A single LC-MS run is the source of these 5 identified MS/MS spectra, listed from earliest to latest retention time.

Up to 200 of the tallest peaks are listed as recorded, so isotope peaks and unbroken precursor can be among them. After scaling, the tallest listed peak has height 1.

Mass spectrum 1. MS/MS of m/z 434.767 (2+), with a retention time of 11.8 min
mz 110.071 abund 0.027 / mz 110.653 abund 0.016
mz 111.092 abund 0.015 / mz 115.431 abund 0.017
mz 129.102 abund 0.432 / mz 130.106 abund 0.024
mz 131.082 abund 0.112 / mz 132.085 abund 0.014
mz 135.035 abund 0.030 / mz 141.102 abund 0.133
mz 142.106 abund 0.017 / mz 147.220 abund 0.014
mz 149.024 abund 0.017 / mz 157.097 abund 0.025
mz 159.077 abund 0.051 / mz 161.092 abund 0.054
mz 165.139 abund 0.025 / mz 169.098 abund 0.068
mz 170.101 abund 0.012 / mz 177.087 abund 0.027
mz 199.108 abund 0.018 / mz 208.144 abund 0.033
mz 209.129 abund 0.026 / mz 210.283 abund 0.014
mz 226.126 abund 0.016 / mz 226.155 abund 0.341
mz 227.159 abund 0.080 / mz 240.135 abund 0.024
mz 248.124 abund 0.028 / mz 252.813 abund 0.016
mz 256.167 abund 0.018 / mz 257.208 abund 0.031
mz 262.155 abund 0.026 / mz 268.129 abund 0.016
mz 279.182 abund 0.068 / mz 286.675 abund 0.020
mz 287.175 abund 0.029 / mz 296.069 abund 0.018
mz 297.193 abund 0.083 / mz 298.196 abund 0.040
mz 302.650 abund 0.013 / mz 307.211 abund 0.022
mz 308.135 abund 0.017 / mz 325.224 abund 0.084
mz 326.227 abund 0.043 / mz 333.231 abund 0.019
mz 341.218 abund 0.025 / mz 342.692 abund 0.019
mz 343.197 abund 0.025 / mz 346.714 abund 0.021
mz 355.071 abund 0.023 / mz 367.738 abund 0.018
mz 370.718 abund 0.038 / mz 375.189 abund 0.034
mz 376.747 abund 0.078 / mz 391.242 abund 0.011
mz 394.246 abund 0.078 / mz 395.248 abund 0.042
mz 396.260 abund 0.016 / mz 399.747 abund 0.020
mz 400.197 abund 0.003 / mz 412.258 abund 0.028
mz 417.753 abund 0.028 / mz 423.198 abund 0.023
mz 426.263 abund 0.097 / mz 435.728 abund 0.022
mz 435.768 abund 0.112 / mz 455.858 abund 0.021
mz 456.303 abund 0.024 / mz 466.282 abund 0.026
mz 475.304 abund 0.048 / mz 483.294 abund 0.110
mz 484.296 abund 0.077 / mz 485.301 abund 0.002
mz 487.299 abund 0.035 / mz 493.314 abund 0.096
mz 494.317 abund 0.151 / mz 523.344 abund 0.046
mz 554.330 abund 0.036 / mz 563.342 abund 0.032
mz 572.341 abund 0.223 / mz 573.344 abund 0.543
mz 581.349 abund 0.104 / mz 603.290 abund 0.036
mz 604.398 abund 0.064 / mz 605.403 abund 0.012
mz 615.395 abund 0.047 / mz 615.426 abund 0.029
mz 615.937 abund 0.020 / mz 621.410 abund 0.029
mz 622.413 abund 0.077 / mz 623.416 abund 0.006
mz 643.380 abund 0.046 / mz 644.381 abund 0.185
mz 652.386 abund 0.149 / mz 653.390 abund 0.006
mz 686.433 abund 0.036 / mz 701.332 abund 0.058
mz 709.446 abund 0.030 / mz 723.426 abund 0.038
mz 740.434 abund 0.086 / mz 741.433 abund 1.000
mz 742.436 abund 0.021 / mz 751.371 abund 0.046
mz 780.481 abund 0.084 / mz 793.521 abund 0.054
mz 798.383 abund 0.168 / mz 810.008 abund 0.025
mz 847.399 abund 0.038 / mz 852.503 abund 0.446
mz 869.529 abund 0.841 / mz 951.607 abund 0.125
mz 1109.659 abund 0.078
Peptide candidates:
  KPAPKVSAA	85%
  anything else	15%
Formula: C39H69N11O11; Cleavages seen: 6 of 8; Neutral mass: 867.519 Da; Residues the ladder does not order: K5-V6
Marked peaks: b2 at 226.16 | y6 at 572.34 | y8 at 740.43 | b3 at 297.19 | b2 13C at 227.16 | b4 at 394.25 | b3-H2O at 279.18 | y2 at 161.09 | y7 at 643.38 | b4 13C at 395.25 | y8(2+) at 370.72 | y6-H2O at 554.33 | b2-H2O at 208.14 | b6 at 621.41 | y3 at 248.12 | b2-NH3 at 209.13 | y6(2+) at 286.68

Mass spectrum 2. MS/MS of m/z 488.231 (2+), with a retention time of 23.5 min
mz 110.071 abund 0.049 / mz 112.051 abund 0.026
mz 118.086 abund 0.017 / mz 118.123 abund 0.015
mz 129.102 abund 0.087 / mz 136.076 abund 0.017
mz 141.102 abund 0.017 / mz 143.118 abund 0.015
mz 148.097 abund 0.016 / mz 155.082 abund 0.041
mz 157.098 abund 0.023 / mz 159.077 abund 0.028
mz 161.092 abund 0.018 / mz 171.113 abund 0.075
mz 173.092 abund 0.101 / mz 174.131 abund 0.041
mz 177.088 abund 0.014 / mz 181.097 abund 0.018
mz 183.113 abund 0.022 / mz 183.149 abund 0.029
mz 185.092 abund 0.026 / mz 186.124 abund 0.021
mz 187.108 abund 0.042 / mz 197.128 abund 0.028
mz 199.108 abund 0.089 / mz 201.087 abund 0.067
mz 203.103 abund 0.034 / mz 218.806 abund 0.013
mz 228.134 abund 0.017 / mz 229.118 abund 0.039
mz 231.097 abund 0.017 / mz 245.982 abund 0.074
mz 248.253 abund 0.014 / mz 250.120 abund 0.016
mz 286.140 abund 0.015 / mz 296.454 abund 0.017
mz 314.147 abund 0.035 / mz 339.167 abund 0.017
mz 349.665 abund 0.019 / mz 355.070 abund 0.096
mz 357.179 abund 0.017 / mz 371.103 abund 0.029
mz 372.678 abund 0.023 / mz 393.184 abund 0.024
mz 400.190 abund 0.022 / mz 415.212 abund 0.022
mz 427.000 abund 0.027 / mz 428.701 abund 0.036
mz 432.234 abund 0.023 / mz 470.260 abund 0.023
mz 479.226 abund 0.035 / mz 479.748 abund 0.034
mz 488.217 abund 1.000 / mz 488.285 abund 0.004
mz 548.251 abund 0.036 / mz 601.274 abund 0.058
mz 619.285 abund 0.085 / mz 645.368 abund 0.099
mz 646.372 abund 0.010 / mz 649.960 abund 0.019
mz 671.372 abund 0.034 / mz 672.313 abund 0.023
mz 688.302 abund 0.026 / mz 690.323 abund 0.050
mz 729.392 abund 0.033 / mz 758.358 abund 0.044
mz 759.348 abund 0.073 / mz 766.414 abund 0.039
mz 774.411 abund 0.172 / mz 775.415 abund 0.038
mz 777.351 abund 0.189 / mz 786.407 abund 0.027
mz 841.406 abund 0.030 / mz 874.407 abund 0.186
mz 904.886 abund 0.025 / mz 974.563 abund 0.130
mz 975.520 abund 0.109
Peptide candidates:
  TPSAAYAHSA	99%
Formula: C42H62N12O15; Cleavages seen: 7 of 9; Neutral mass: 974.447 Da; Residues the ladder does not order: Y6-A7, S9-A10
Marked peaks: y8 at 777.35 | y9 at 874.41 | b2 at 199.11 | y6 at 619.29 | a2 at 171.11 | y8-H2O at 759.35 | y6-H2O at 601.27 | y7 at 690.32 | immonium H at 110.07 | y5 at 548.25 | y9-H2O(2+) at 428.70 | prec-H2O(2+) at 479.23 | y3 at 314.15 | y2-H2O at 159.08 | y7-H2O at 672.31 | b8(2+) at 400.19 | b2-H2O at 181.10 | b4 at 357.18 | immonium Y at 136.08 | b4-H2O at 339.17 | b3 at 286.14 | y2 at 177.09

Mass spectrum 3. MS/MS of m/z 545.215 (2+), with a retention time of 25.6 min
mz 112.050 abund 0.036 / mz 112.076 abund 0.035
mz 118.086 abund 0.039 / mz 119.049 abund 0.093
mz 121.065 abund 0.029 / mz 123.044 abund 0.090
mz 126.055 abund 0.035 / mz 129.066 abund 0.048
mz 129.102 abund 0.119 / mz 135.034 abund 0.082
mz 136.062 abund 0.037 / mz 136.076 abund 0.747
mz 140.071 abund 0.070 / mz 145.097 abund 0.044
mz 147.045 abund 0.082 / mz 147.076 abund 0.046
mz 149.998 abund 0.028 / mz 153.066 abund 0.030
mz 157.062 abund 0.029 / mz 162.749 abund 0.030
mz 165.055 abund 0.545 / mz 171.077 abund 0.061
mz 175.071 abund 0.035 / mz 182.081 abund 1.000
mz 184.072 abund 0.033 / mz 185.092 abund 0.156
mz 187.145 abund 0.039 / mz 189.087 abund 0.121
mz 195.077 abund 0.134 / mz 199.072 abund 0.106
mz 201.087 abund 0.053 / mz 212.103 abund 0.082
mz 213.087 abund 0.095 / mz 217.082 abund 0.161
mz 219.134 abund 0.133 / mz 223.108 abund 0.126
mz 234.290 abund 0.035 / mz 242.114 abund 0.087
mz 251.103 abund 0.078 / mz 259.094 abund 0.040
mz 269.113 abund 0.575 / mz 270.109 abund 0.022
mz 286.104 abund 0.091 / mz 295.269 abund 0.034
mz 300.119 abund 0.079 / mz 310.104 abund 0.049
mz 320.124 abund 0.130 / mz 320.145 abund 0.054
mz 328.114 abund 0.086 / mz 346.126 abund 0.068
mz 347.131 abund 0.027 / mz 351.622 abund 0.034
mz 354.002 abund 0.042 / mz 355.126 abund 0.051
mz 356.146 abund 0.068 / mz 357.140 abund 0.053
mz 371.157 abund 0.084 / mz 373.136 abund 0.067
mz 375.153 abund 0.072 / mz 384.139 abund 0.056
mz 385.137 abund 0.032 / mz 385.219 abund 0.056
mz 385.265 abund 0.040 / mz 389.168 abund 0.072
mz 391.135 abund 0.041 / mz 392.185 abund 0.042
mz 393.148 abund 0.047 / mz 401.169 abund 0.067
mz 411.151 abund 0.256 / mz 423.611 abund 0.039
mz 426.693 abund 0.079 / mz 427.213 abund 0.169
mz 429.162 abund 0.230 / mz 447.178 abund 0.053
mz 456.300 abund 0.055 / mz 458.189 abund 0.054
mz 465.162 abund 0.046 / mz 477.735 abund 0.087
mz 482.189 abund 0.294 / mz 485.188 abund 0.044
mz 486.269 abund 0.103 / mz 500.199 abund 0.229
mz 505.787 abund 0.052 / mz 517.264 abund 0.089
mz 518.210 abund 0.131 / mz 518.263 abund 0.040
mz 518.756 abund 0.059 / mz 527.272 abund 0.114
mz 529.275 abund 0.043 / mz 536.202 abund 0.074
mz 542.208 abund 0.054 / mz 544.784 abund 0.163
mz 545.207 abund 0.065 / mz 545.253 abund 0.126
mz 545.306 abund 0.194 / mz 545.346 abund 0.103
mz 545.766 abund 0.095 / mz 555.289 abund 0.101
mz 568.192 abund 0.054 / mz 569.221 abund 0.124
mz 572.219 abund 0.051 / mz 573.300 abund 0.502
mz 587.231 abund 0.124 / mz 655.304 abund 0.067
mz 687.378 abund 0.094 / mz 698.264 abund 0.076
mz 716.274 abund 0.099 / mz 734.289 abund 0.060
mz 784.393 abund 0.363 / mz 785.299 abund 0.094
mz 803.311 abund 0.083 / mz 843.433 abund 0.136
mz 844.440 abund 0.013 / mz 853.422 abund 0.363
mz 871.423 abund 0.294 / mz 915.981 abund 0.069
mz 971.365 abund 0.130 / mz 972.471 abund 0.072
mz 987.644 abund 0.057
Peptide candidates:
  ETDTASESSY	99%
Formula: C43H64N10O23; Cleavages seen: 7 of 9; Neutral mass: 1088.415 Da; Residues the ladder does not order: E1-D3
Marked peaks: y1 at 182.08 | immonium Y at 136.08 | y2 at 269.11 | b4-H2O at 429.16 | b5-H2O at 500.20 | b5 at 518.21 | b6-H2O at 587.23 | b7-H2O at 716.27 | b2-H2O at 213.09 | b3-H2O at 328.11 | b8-H2O at 803.31 | y2-H2O at 251.10 | internal DTAS at 375.15 | internal TDTA at 389.17 | b3 at 346.13 | y3 at 356.15 | b7 at 734.29 | b4 at 447.18 | y5 at 572.22 | y4 at 485.19 | b3 13C at 347.13

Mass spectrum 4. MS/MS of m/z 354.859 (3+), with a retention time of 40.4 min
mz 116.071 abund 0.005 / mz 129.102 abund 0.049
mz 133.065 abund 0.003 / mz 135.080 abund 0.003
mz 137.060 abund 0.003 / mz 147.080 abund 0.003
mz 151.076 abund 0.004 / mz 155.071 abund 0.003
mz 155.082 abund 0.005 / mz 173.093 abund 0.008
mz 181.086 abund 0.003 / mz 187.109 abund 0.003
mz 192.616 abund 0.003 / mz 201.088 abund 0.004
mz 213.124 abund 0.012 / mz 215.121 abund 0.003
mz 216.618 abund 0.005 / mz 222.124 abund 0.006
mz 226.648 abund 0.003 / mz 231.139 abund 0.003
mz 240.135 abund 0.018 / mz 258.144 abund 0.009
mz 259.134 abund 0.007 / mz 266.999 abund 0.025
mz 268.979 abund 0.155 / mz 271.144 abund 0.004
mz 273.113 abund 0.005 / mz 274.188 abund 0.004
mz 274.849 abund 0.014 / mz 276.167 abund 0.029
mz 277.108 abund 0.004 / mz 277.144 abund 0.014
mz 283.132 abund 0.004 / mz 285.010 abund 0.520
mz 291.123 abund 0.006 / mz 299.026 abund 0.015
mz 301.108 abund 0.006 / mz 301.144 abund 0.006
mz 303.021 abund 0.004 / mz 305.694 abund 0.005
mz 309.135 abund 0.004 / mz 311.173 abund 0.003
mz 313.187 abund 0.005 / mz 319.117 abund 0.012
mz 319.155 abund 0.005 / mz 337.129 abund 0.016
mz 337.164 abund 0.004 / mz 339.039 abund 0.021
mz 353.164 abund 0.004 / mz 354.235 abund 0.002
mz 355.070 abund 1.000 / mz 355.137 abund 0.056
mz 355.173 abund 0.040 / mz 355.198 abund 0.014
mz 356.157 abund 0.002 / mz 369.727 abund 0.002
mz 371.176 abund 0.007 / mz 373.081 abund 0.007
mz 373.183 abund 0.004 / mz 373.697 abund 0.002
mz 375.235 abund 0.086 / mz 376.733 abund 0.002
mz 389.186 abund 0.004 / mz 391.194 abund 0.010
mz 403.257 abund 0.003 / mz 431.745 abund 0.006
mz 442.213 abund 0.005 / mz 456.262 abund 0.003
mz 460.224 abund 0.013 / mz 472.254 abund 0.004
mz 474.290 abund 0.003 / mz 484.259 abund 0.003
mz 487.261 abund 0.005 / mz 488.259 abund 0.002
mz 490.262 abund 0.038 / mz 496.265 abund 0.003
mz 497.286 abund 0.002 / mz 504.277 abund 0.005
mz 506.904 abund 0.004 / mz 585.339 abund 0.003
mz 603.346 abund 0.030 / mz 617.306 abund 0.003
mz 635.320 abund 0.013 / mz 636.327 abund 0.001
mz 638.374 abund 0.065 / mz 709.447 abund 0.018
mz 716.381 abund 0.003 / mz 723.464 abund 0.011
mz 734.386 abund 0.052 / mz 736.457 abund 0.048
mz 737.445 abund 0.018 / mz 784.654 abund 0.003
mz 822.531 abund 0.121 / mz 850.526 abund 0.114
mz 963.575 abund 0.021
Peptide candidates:
  AEKMLDTRV	90%
Formula: C44H79N13O15S; Cleavages seen: 7 of 8; Neutral mass: 1061.555 Da; Residues the ladder does not order: R8-V9
Marked peaks: y3 at 375.24 | y6 at 734.39 | y4 at 490.26 | y5 at 603.35 | b4 at 460.22 | a2 at 173.09 | y7(2+) at 431.75 | b4-H2O at 442.21 | y8-H2O(2+) at 487.26 | y4-H2O at 472.25 | y2 at 274.19 | b2 at 201.09 | b3-H2O at 311.17 | y5-H2O at 585.34 | y8(2+) at 496.27 | y6-H2O at 716.38

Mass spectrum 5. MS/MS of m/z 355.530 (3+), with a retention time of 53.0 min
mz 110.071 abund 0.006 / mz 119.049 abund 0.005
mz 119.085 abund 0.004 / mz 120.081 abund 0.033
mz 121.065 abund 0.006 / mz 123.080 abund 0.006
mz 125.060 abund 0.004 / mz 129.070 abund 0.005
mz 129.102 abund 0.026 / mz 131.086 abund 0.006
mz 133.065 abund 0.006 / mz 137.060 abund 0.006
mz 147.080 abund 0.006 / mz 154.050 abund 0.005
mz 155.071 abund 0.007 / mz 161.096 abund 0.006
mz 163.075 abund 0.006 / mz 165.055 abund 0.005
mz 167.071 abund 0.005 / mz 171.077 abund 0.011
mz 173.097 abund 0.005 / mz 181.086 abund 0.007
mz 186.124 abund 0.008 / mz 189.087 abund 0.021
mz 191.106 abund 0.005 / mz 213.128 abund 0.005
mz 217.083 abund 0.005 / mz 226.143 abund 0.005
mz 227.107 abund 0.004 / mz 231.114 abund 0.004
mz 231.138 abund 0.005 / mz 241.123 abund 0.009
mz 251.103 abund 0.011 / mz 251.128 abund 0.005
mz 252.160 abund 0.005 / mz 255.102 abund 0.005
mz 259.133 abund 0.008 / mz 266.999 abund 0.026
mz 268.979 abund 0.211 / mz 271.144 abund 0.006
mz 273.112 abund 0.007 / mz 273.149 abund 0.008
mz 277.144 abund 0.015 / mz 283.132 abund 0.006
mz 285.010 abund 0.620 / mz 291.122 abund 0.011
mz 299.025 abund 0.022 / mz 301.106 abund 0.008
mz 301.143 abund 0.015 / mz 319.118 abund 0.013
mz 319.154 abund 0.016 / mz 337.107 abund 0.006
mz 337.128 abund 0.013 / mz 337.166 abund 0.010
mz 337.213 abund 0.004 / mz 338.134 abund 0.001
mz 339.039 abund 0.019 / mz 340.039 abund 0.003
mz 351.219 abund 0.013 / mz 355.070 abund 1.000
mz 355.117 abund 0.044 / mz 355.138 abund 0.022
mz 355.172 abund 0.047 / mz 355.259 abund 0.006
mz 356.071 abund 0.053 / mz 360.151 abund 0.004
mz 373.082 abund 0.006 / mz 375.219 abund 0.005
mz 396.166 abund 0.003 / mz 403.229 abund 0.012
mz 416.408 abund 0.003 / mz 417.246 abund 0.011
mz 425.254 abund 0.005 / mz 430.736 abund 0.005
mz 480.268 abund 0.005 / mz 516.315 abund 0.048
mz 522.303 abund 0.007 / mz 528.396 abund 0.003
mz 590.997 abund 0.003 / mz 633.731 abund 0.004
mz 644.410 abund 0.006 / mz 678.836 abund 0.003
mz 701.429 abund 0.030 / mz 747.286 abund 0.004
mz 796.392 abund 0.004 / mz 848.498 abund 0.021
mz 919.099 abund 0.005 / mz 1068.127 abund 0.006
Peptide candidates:
  SEFGKLERV	90%
Formula: C47H77N13O15; Cleavages seen: 5 of 8; Neutral mass: 1063.568 Da; Residues the ladder does not order: S1-E2, E7-V9
Marked peaks: y4 at 516.32 | immonium F at 120.08 | y6 at 701.43 | a2 at 189.09 | y7 at 848.50 | y6(2+) at 351.22 | y3 at 403.23 | y5 at 644.41 | b2 at 217.08 | y8-H2O(2+) at 480.27

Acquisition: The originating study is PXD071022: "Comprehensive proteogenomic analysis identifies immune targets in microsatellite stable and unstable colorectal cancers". Sample from Homo sapiens. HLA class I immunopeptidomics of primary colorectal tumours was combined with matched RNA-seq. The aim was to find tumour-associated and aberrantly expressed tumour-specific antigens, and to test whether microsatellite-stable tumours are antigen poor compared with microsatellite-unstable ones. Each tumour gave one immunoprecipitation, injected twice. No protease step here; the peptides were measured undigested. For these measurements the instrument was Orbitrap Ascend.